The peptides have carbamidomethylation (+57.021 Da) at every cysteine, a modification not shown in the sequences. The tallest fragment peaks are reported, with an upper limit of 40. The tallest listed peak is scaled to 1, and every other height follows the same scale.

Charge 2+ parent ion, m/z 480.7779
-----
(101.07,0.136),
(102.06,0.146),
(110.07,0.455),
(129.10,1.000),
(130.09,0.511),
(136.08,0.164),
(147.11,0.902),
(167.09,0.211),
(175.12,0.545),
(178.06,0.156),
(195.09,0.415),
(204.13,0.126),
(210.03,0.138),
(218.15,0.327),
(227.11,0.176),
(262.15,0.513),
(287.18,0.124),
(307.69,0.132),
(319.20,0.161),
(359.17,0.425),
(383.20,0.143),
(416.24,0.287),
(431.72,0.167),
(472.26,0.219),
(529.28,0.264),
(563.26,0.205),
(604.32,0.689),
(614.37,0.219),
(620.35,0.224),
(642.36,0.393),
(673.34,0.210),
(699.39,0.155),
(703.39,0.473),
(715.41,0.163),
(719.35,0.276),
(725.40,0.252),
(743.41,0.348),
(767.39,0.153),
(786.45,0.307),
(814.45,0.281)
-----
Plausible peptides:
  LRSDGITAK, probability 0.99
Mods: none; Theoretical neutral mass: 959.5400 Da; Mass error: +1.3 ppm; Protein match: Saccharopine dehydrogenase (NAD(+), L-glutamate-forming) (A0A8R1WK16); Location: 916-924; Measured neutral mass: 959.541 Da; Order not fixed by the main ion series: L1-D4
Interpreted peaks: 129.10 is y1-H2O, 130.09 is y1-NH3, 147.11 is y1, 218.15 is y2, 319.20 is y3, 359.17 is internal RSD, 472.26 is b4, 529.28 is b5, 642.36 is b6, 715.41 is a7, 725.40 is b7-H2O, 743.41 is b7, 786.45 is a8, 814.45 is b8

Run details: In terms of species, the sample is from Bombyx mori. Conditions of this sample: material: whole animal; time: pupa, day 3 post-pupation; stage: pupa. The proteins underwent trypsin digestion. These are HCD spectra acquired on Orbitrap Exploris 480.